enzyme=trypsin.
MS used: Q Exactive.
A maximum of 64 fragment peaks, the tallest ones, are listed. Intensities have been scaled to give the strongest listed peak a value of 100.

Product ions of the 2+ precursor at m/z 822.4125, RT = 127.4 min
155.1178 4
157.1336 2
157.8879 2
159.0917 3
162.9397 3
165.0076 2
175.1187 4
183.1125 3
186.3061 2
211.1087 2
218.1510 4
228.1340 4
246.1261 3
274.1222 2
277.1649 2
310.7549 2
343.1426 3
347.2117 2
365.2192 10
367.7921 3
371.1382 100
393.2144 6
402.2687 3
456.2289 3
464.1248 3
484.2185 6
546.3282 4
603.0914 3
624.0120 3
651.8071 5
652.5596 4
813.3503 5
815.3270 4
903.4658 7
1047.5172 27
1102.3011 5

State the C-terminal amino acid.
Lysine [K].

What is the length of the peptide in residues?
A total of 16 residues.

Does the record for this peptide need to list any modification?
Yes. Modification list: cyclisation to pyroglutamate on the N-terminus and carbamidomethylation on C3.

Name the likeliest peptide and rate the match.
  (pyro)-QVC(cam)IIGSGNWGSAIAK 99%

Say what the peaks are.
- y2, 218.1510
- y4, 402.2687
- y6, 546.3282
- y9, 903.4658
- y11, 1047.5172
- b2, 211.1087
- b3, 371.1382
- b4, 484.2185
- a2, 183.1125
- a3, 343.1426
- a4, 456.2289
- int(C(cam)I-CO), 246.1261
- int(C(cam)I), 274.1222
- imm(W), 159.0917

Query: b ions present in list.
b2, b3 and b4.

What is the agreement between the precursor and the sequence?
-2.0 ppm, based on a calculated m/z of 822.4141.